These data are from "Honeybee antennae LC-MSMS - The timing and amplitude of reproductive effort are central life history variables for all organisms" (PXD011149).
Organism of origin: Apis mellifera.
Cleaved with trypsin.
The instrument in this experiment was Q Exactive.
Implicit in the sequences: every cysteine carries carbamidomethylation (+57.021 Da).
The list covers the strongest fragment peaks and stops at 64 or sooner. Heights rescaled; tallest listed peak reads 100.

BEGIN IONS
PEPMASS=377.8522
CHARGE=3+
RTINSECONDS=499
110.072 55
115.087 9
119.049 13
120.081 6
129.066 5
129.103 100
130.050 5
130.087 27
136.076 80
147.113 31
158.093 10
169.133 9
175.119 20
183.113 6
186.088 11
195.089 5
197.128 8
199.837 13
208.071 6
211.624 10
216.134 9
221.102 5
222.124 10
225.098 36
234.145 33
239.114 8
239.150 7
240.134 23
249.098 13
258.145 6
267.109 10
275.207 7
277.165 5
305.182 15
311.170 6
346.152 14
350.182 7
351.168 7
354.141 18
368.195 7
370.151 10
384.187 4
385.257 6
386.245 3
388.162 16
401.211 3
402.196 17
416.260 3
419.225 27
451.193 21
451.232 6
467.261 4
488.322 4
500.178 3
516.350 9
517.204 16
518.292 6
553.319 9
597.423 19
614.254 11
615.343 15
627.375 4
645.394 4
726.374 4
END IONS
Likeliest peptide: YSHEPVNASK (prob. 99%)
PTMs: none
Theoretical neutral mass: 1130.5356 Da
Cleavages seen: 7 of 9
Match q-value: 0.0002
Protein's organism: Apis mellifera
Precursor neutral mass: 1130.535 Da
Order not fixed by the main ion series: Y1-H3
Identified fragments:
mz,ion
110.072,imm H
129.103,y1-H2O
130.087,y1-NH3
136.076,imm Y
147.113,y1
158.093,internal-NA-CO
169.133,internal-PV-CO
186.088,internal-NA
197.128,internal-PV
216.134,y2-H2O
225.098,internal-SH
234.145,y2
239.114,internal-HE-CO
249.098,internal-HE-H2O
267.109,internal-HE
305.182,y3
311.170,internal-PVN
354.141,internal-SHE
370.151,b3-H2O
388.162,b3
401.211,y4-H2O
402.196,y4-NH3
419.225,y4
451.193,internal-SHEP
517.204,b4
518.292,y5
614.254,b5
615.343,y6
726.374,y7-H2O